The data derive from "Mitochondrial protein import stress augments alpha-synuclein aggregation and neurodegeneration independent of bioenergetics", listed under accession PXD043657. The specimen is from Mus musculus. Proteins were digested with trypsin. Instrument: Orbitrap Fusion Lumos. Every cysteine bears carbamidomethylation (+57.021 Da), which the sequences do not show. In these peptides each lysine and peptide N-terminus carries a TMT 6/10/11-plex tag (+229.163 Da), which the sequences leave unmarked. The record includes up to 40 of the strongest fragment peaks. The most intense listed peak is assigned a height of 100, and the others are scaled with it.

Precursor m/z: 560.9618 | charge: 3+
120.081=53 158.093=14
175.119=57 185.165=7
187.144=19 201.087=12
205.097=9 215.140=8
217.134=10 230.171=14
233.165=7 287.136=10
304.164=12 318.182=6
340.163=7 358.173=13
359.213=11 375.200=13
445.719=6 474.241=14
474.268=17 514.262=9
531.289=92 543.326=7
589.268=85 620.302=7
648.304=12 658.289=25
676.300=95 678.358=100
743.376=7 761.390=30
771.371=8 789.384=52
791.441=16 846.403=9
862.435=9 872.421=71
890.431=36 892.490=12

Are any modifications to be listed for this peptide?
No.

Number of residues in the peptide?
Residues: 13.

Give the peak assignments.
| m/z | ion |
|---|---|
| 175.119 | y1 +R |
| 304.164 | y2 +E |
| 375.200 | y3 +A |
| 474.268 | y4 +V |
| 531.289 | y5 +G |
| 678.358 | y6 +F |
| 791.441 | y7 +I |
| 892.490 | y8 +T |
| 359.213 | b1 +E |
| 474.241 | b2 +D |
| 589.268 | b3 +D |
| 676.300 | b4 +S |
| 789.384 | b5 +L |
| 890.431 | b6 +T |
| 158.093 | y1-NH3 |
| 287.136 | y2-NH3 |
| 358.173 | y3-NH3 |
| 514.262 | y5-NH3 |
| 658.289 | b4-H2O |
| 771.371 | b5-H2O |
| 872.421 | b6-H2O |
| 648.304 | a4 |
| 761.390 | a5 |
| 862.435 | a6 |
| 187.144 | int(LT-CO) |
| 201.087 | int(AE) |
| 205.097 | int(FG) |
| 215.140 | int(LT) |
| 318.182 | int(IFG) |
| 120.081 | imm F |
| 230.171 | whole tag |

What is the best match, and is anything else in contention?
1. EDDSLTIFGVAER (0.99)